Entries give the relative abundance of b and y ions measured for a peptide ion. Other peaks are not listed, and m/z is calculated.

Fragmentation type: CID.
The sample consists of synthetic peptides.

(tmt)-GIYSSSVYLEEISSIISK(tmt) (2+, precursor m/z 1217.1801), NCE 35
376.276/200 y1
400.276/130 b2
463.308/450 y2
563.339/280 b3
576.392/560 y3
617.858/10 y9++
650.371/230 b4
689.476/190 y4
737.403/250 b5
755.932/20 y11++
776.508/320 y5
824.435/460 b6
863.540/830 y6
923.504/680 b7
976.624/390 y7
1017.546/10 y16++
1074.088/40 y17++
1086.567/1000 b8
1105.667/460 y8
1199.651/660 b9
1234.709/370 y9
1328.694/490 b10
1347.793/630 y10
1457.736/600 b11
1510.857/880 y11
1570.820/470 b12
1609.925/160 y12
1657.852/260 b13
1696.957/280 y13
1744.884/60 b14
1783.989/170 y14
1857.968/50 b15
1871.021/150 y15
1971.052/280 b16

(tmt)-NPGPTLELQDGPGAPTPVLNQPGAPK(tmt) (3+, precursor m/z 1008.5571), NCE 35
301.197/23 y4++
344.213/184 b1
349.724/34 y5++
376.276/103 y1
413.753/23 y6++
441.266/23 b2
470.774/23 y7++
473.328/586 y2
498.287/57 b3
527.316/34 y8++
544.366/57 y3
576.851/23 y9++
595.340/11 b4
601.387/46 y4
625.377/218 y10++
696.388/57 b5
698.440/942 y5
759.946/115 y13++
809.472/149 b6
826.498/103 y6
836.983/184 y15++
865.494/253 y16++
923.007/115 y17++
938.514/195 b7
940.541/138 y7
987.036/1000 y18++
1043.578/92 y19++
1051.599/126 b8
1053.625/161 y8
1108.100/46 y20++
1152.694/57 y9
1164.642/356 y21++
1179.657/172 b9
1215.166/57 y22++
1249.747/184 y10
1263.692/57 y23++
1292.203/23 y24++
1294.684/218 b10
1340.729/207 y25++
1350.794/46 y11
1351.706/172 b11
1447.847/598 y12
1448.758/402 b12
1505.780/69 b13
1518.884/46 y13
1575.906/57 y14
1576.817/483 b14
1672.958/23 y15
1673.870/23 b15
1774.917/149 b16
1971.038/34 b18

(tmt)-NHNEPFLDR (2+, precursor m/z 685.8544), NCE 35
290.146/20 y2
344.213/150 b1
362.682/50 b4++
403.230/20 y3
411.209/60 b5++
481.272/130 b2
484.743/120 b6++
514.251/40 y8++
541.285/30 b7++
550.298/30 y4
595.315/190 b3
598.799/130 b8++
647.351/1000 y5
724.358/820 b4
776.394/80 y6
821.410/10 b5
890.437/150 y7
968.479/60 b6
1027.496/200 y8
1081.563/50 b7
1196.590/510 b8

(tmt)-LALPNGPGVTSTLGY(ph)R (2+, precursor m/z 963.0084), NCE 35
343.254/150 b1
414.291/330 b2
418.149/10 y2
475.170/40 y3
488.729/30 y8++
527.375/450 b3
588.254/40 y4
624.428/20 b4
689.302/30 y5
699.824/50 y13++
738.471/120 b5
756.366/20 y14++
776.334/80 y6
791.885/30 y15++
795.493/30 b6
877.382/140 y7
892.545/100 b7
949.567/40 b8
976.450/30 y8
1033.471/240 y9
1048.635/50 b9
1130.524/90 y10
1149.683/30 b10
1187.546/1000 y11
1236.715/20 b11
1301.589/90 y12
1337.763/20 b12
1398.641/210 y13
1450.847/20 b13
1511.725/30 y14
1582.762/60 y15
1750.898/20 b15